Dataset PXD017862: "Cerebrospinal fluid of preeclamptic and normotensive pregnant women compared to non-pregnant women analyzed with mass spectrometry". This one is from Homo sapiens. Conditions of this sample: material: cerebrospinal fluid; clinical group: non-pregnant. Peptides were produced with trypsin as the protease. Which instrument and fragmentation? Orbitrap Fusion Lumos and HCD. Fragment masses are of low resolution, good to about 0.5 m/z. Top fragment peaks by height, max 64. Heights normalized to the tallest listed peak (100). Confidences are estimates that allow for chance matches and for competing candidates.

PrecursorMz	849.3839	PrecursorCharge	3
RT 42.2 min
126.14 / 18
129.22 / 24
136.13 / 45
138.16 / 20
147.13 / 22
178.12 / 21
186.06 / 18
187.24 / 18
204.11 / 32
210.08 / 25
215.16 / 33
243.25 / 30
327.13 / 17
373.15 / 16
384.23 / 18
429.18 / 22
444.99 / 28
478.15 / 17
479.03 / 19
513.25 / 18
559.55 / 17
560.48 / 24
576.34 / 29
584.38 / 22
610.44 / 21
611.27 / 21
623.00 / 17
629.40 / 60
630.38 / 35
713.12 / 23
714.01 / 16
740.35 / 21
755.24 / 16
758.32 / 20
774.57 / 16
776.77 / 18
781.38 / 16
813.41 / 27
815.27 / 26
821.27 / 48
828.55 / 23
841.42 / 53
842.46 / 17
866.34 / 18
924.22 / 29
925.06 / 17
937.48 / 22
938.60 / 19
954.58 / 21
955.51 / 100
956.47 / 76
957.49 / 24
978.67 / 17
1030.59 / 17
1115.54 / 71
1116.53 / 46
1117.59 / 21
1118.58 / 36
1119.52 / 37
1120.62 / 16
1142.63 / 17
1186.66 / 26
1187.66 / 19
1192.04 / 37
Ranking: {"VFC[+57.0215]NMETGETC[+57.0215]VYPTQPSVAQK": 0.90}
Share of listed intensity explained: 27% | Bond coverage: 7 of 21 | Precursor neutral mass: 2545.130 Da
Peaks accounted for: 955.51 y9, 956.47 y9 isotope, 629.40 y6, 136.13 imm. Y, 1118.58 y10, 204.11 b3^2+, 937.48 y9-H2O, 147.13 y1, 611.27 y6-H2O, 740.35 y7-NH3 or y13^2+, 138.16 y2^2+, 781.38 b6